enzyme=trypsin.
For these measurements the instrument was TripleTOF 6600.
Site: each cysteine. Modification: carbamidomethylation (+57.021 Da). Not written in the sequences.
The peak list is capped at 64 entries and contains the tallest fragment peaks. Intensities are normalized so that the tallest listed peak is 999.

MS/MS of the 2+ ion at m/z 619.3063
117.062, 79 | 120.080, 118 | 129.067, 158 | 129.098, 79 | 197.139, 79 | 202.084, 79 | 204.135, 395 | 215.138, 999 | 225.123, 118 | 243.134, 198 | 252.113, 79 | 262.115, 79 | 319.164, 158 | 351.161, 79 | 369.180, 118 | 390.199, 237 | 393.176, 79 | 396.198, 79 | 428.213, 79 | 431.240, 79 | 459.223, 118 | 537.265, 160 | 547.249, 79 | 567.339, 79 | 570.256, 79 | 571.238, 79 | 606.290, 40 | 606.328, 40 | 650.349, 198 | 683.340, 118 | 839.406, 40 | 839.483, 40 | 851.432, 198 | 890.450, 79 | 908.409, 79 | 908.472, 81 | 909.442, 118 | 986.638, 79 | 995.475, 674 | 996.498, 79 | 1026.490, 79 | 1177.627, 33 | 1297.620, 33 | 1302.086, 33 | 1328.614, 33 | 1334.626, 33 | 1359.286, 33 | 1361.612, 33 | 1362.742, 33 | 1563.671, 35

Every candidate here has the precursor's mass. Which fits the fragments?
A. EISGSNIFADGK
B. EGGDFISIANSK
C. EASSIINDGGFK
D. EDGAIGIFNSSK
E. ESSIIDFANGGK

EISGSNIFADGK, labeled A.

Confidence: 99%
Ions assigned:
| m/z | ion |
|---|---|
| 215.14 | a2 |
| 995.48 | y10 |
| 204.14 | y2 |
| 390.20 | y4 |
| 243.13 | b2 |
| 650.35 | y6 |
| 851.43 | y8 |
| 537.27 | y5 |
| 319.16 | y3 |
| 120.08 | Imm-F |
| 225.12 | b2-H2O |
| 369.18 | b4-H2O |
| 683.34 | b7-H2O |
| 202.08 | int. SN |
| 570.26 | b6-H2O |
| 571.24 | b6-NH3 |
| 890.45 | y9-H2O |